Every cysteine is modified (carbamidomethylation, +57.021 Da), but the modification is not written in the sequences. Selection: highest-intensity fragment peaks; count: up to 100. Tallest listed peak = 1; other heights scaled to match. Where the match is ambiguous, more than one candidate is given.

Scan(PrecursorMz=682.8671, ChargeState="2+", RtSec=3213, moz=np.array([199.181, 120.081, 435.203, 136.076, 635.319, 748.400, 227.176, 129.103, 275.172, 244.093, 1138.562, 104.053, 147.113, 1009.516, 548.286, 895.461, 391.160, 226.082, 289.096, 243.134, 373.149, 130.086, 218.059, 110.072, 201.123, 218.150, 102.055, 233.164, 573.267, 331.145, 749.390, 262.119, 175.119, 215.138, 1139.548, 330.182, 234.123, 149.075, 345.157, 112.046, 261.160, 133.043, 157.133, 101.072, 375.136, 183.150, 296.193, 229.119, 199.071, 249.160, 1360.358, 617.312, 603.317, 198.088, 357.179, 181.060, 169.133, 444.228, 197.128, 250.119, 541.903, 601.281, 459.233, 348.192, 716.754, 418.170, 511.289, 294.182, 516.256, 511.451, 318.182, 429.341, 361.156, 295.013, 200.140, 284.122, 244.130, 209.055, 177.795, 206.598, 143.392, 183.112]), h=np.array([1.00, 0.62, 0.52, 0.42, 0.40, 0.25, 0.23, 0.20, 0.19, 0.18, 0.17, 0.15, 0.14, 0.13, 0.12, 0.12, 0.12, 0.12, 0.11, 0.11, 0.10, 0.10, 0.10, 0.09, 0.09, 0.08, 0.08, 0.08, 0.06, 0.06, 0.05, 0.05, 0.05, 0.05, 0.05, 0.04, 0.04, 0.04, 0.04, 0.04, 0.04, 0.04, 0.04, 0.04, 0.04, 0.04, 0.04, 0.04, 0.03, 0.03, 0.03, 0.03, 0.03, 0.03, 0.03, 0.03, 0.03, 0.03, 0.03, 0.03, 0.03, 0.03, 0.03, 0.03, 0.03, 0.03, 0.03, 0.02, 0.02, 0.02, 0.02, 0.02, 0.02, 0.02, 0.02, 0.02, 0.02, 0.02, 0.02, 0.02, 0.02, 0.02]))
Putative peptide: IIENFLSICGAK (confident, 99%)
Elemental formula: C61H101N15O18S
Precursor mass error: +2.0 ppm
Backbone bonds with an ion: 9 of 11
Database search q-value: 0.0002
Observed mass: 1363.720 Da
Order taken from the database: N4-F5
Fragment matches: 102.055 -> imm(E); 120.081 -> imm(F); 129.103 -> y1-H2O; 130.086 -> y1-NH3; 133.043 -> imm(C(cam)); 147.113 -> y1; 199.181 -> a2; 200.140 -> y2-H2O; 201.123 -> y2-NH3; 215.138 -> internal IE-CO; 218.059 -> internal CG; 218.150 -> y2; 226.082 -> internal EN-H2O; 227.176 -> b2; 233.164 -> internal FL-CO; 234.123 -> internal NF-CO; 243.134 -> internal IE; 244.093 -> internal EN; 261.160 -> internal FL; 262.119 -> internal NF; 275.172 -> y3; 289.096 -> internal CGA; 330.182 -> internal FLS-H2O; 331.145 -> internal ICG; 348.192 -> internal FLS; 357.179 -> internal IEN; 361.156 -> internal SIC; 373.149 -> internal ENF-H2O; 391.160 -> internal ENF; 435.203 -> y4; 548.286 -> y5; 617.312 -> y6-H2O; 635.319 -> y6; 748.400 -> y7; 1009.516 -> y9; 1138.562 -> y10

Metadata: Peptides were produced with trypsin as the protease. The peptides were measured on Q Exactive.